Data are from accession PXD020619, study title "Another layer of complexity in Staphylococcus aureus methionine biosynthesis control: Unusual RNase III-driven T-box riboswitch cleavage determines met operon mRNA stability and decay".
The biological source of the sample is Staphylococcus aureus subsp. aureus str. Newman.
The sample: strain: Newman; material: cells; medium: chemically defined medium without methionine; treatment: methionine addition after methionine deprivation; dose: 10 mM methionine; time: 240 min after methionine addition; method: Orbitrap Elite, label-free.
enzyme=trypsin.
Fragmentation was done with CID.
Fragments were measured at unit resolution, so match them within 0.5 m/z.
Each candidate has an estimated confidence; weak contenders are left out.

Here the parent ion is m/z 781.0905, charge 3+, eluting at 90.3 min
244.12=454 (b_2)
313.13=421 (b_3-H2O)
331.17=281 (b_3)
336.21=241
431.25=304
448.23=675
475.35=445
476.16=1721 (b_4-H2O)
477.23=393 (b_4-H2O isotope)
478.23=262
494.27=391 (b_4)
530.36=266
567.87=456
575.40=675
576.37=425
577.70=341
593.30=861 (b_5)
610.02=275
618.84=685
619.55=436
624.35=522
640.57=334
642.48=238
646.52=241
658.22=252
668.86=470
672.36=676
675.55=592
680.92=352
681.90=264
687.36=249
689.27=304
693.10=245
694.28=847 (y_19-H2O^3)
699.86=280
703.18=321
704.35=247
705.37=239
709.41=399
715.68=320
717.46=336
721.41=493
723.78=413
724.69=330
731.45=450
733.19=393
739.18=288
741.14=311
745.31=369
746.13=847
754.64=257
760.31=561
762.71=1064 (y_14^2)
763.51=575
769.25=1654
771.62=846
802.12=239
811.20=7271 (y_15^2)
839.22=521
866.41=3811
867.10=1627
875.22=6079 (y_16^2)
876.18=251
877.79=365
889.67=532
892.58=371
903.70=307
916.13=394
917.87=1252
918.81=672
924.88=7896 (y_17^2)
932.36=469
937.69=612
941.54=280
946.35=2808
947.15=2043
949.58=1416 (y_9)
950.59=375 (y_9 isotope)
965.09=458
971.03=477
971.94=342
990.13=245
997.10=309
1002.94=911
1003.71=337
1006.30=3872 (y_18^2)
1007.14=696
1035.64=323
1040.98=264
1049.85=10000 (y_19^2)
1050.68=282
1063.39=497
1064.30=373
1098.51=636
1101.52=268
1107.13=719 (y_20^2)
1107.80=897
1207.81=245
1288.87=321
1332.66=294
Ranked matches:
- (cam)-ADSYVQPFEIGKPIVSHVVAK (confidence 0.70)
- AD(cam)SYVQPFEIGKPIVSHVVAK (confidence 0.10)
- other (confidence 0.20)
Precursor neutral mass: 2340.250 Da